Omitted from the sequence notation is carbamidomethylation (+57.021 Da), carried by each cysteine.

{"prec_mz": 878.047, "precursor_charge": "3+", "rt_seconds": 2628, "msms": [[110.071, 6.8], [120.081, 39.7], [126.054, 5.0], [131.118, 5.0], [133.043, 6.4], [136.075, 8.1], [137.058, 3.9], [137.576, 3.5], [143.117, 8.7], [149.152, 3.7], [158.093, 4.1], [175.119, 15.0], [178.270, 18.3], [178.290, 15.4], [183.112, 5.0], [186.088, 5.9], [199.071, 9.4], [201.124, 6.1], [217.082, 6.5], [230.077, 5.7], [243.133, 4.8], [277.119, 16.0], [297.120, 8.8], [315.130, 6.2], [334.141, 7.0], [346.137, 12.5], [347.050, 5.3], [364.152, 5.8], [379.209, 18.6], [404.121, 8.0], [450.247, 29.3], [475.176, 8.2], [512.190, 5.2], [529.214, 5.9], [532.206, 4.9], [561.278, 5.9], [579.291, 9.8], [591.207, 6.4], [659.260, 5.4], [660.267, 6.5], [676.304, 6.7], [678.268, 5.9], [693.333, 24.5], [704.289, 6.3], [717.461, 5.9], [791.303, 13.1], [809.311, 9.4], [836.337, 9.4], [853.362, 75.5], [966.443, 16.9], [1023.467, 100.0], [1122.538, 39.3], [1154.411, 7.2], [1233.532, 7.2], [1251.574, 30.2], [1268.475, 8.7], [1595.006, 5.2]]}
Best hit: ESFEGQMTEDNIEVGICNEAGFR - near certain
PTMs: only the fixed ones
Theoretical neutral mass: 2631.1217 Da
Share of listed intensity explained: 81%
Bond coverage: 16 of 22
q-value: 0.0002
From protein: Proteasome subunit alpha type-2 (PSMA2, P25787)
Location: 197-219
Order taken from the database: E1-S2, E4-Q6, T8-D10, G21-F22
Fragment annotation: {"120.081": "imm(F)", "133.043": "imm(C(cam))", "158.093": "y1-NH3", "175.119": "y1", "186.088": "int(GQ)", "199.071": "b2-H2O", "217.082": "b2", "230.077": "int(DN)", "243.133": "int(IE)", "277.119": "int(FE)", "297.120": "int(EGQ-H2O)", "315.130": "int(EGQ)", "334.141": "int(FEG)", "346.137": "b3-H2O", "364.152": "b3", "379.209": "y3", "404.121": "int(CNE)", "450.247": "y4", "475.176": "b4-H2O", "532.206": "b5-H2O", "561.278": "y5-H2O", "579.291": "y5", "660.267": "b6-H2O", "676.304": "y6-NH3", "678.268": "b6", "693.333": "y6", "791.303": "b7-H2O", "809.311": "b7", "836.337": "y7-NH3", "853.362": "y7", "966.443": "y8", "1023.467": "y9", "1122.538": "y10", "1154.411": "b10", "1251.574": "y11", "1268.475": "b11"}

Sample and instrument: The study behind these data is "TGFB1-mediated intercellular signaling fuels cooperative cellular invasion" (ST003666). Organism of origin: Homo sapiens. Sample details: material: conditioned medium; strain: follower subpopulation. The protease used was trypsin. Setup: Thermo Orbitrap Fusion Lumos Tribrid, HCD.